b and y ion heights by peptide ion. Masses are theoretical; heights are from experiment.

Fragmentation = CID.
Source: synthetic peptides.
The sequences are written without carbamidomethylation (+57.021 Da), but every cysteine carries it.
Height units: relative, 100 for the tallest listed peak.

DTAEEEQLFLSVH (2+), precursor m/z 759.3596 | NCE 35
217.082 [0.3] [b2],
255.145 [5.1] [y2],
288.119 [2.2] [b3],
342.177 [76.9] [y3],
358.211 [0.1] [y6++],
417.162 [8.2] [b4],
422.240 [0.2] [y7++],
455.261 [67.1] [y4],
546.204 [11.2] [b5],
551.282 [1.4] [y9++],
602.330 [83.9] [y5],
615.804 [3.4] [y10++],
651.322 [19.4] [y11++],
675.247 [13.3] [b6],
701.846 [1.7] [y12++],
715.414 [32.8] [y6],
803.305 [14.7] [b7],
843.472 [25.1] [y7],
916.389 [61.3] [b8],
972.515 [35.2] [y8],
1063.458 [66.7] [b9],
1101.557 [33.7] [y9],
1176.542 [100.0] [b10],
1230.600 [13.9] [y10],
1263.574 [7.0] [b11],
1301.637 [3.8] [y11],
1362.642 [2.1] [b12]

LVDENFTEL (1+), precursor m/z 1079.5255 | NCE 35
328.187 [3.4] [b3],
362.192 [1.4] [y3],
457.229 [9.8] [b4],
509.261 [2.2] [y4],
571.272 [14.5] [b5],
623.304 [8.8] [y5],
718.341 [56.3] [b6],
752.346 [4.3] [y6],
819.388 [35.1] [b7],
867.373 [8.7] [y7],
948.431 [100.0] [b8],
966.441 [2.4] [y8]

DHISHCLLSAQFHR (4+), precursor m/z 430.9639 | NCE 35
127.050 [0.8] [b2++],
153.754 [0.5] [y3+++],
175.119 [14.6] [y1],
197.428 [3.0] [b5+++],
220.119 [0.7] [y5+++],
227.108 [6.5] [b4++],
230.127 [10.0] [y3++],
249.130 [3.3] [y6+++],
250.771 [4.3] [b6+++],
253.093 [21.1] [b2],
288.466 [5.3] [b7+++],
294.156 [7.7] [y4++],
295.638 [15.4] [b5++],
312.178 [28.3] [y2],
324.519 [3.7] [y8+++],
326.160 [6.5] [b8+++],
355.171 [5.8] [b9+++],
366.177 [19.6] [b3],
373.191 [29.5] [y6++],
377.862 [28.1] [y9+++],
378.850 [6.2] [b10+++],
421.536 [100.0] [b11+++],
423.549 [14.2] [y10+++],
452.559 [23.8] [y11+++],
453.209 [13.1] [b4],
459.246 [52.8] [y3],
486.275 [30.3] [y8++],
488.737 [10.4] [b8++],
490.254 [73.4] [y12+++],
516.245 [6.9] [b13+++],
532.253 [27.9] [b9++],
535.940 [9.1] [y13+++],
566.290 [42.8] [y9++],
567.772 [16.9] [b10++],
587.305 [12.6] [y4],
590.268 [6.4] [b5],
631.801 [14.3] [b11++],
658.342 [8.6] [y5],
678.336 [1.9] [y11++],
705.335 [6.1] [b12++],
745.374 [9.4] [y6],
750.299 [0.7] [b6],
858.458 [2.7] [y7],
863.383 [1.2] [b7],
976.467 [1.2] [b8],
1134.536 [0.5] [b10]

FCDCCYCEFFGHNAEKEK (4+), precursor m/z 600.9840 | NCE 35
178.436 [0.6] [y4+++],
202.115 [0.4] [y5+++],
240.129 [4.4] [y6+++],
267.150 [1.1] [y4++],
276.155 [3.0] [y2],
285.815 [0.7] [y7+++],
304.823 [0.6] [y8+++],
308.106 [3.8] [b2],
402.868 [7.0] [y10+++],
404.250 [4.0] [y3],
423.133 [2.9] [b3],
428.220 [2.4] [y7++],
456.730 [18.8] [y8++],
499.226 [25.1] [y12+++],
530.265 [52.4] [y9++],
533.293 [7.6] [y4],
553.580 [15.2] [y13+++],
583.164 [27.0] [b4],
603.799 [1.3] [y10++],
660.268 [5.2] [y15+++],
668.320 [87.5] [y11++],
698.610 [15.1] [y16+++],
709.260 [1.7] [b16+++],
718.373 [6.2] [y6],
743.195 [35.7] [b5],
748.335 [100.0] [y12++],
751.953 [9.8] [y17+++],
752.274 [9.8] [b17+++],
829.867 [15.5] [y13++],
842.278 [0.2] [b12++],
855.432 [0.5] [y7],
906.258 [19.4] [b6],
912.453 [2.1] [y8],
934.818 [1.3] [b14++],
989.898 [0.7] [y15++],
999.339 [1.0] [b15++],
1059.522 [0.3] [y9],
1066.289 [3.9] [b7],
1195.331 [7.5] [b8],
1342.400 [0.8] [b9]

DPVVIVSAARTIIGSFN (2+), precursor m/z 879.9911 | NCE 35
280.129 [7.7] [y2],
312.155 [0.7] [b3],
367.161 [3.9] [y3],
411.224 [2.0] [b4],
424.183 [27.1] [y4],
454.253 [0.6] [y8++],
504.795 [1.5] [b10++],
524.308 [2.1] [b5],
525.291 [0.9] [y10++],
537.267 [25.4] [y5],
555.319 [2.0] [b11++],
611.861 [8.6] [b12++],
618.341 [2.3] [y12++],
623.376 [4.4] [b6],
650.351 [6.3] [y6],
668.403 [18.1] [b13++],
674.883 [2.3] [y13++],
696.914 [11.7] [b14++],
710.408 [4.3] [b7],
724.417 [2.0] [y14++],
740.430 [19.8] [b15++],
751.398 [10.0] [y7],
773.951 [2.6] [y15++],
781.445 [5.4] [b8],
813.964 [20.0] [b16++],
822.478 [8.6] [y16++],
852.483 [21.2] [b9],
907.500 [8.4] [y8],
978.537 [7.7] [y9],
1008.584 [11.7] [b10],
1049.574 [3.5] [y10],
1109.631 [7.8] [b11],
1136.606 [4.3] [y11],
1222.715 [45.4] [b12],
1235.674 [2.2] [y12],
1335.799 [100.0] [b13],
1348.758 [1.4] [y13],
1392.821 [9.7] [b14],
1447.827 [0.4] [y14],
1479.853 [19.6] [b15],
1546.895 [0.3] [y15],
1626.921 [0.2] [b16]